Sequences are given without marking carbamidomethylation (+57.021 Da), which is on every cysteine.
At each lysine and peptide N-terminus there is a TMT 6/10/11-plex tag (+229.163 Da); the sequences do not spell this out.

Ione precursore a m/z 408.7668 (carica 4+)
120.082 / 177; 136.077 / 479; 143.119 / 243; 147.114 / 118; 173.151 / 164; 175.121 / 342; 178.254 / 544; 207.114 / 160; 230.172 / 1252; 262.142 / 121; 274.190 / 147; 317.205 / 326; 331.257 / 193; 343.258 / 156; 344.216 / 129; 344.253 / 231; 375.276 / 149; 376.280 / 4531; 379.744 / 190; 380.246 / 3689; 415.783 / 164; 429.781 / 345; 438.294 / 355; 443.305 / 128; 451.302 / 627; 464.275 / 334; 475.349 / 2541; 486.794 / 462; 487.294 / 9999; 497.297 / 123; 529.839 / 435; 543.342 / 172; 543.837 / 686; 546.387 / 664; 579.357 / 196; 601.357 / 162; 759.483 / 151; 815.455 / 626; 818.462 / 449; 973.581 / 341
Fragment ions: 230.17 intact tag; 376.28 y(1); 380.25 b(3)++; 429.78 b(4)++; 475.35 y(2); 487.29 b(5)++; 543.84 b(6)++; 546.39 y(3); 579.36 b(7)++; 759.48 b(3); 973.58 b(5)
Ranking:
* KGDVDLAVK - almost certain
PTMs: only the fixed ones
Chemical formula: C65[13C]12H133N14[15N]3O20
Taxon: Desulfitobacterium hafniense
Stretches of unproven order: K1-D3

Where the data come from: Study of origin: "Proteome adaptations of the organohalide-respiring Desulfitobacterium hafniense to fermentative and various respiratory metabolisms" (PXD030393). Origin (species): Desulfitobacterium hafniense DCB-2. Conditions of this sample: strain: DCB-2; material: cells; extract: OFF-Gel peptide fraction; fraction: 06. The enzyme used for digestion was trypsin. Setup: Orbitrap Fusion Lumos, HCD.